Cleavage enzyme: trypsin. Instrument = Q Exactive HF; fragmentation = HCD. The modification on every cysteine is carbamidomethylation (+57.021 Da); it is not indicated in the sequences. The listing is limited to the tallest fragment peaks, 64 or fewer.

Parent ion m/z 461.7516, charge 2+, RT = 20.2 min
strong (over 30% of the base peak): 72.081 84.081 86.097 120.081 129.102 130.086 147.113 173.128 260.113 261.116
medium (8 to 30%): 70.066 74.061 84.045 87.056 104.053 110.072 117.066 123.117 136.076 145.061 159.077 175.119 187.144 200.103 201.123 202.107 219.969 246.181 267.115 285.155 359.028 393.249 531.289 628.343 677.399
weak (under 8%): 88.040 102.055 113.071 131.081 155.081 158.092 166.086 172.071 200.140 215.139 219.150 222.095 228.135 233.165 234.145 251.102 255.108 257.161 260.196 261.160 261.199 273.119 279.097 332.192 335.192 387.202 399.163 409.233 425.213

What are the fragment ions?
| m/z | ion |
|---|---|
| 147.113 | y1+ |
| 246.181 | y2+ |
| 393.249 | y3+ |
| 677.399 | y6+ |
| 145.061 | b2+ |
| 129.102 | y1-H2O+ |
| 130.086 | y1-NH3+ |
| 409.233 | y8-H2O++ |
| 399.163 | b5-H2O+ |
| 117.066 | a2+ |
| 255.108 | internal TGN-H2O |
| 273.119 | internal TGN |
| 285.155 | internal GNI |
| 72.081 | imm(V) |
| 74.061 | imm(T) |
| 84.081 | imm(K-NH3) |
| 86.097 | imm(L/I) |
| 87.056 | imm(N) |
| 120.081 | imm(F) |

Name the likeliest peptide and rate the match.
SGTGNIFVK
P(correct): 0.99

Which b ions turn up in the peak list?
b2.

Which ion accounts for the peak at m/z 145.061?
It is b2+ at m/z 145.061: the first 2 residues (SG), charge 1+.

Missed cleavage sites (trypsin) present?
Missed cleavages: none.

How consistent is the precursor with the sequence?
theoretical_mz=461.7533; error=-3.6 ppm.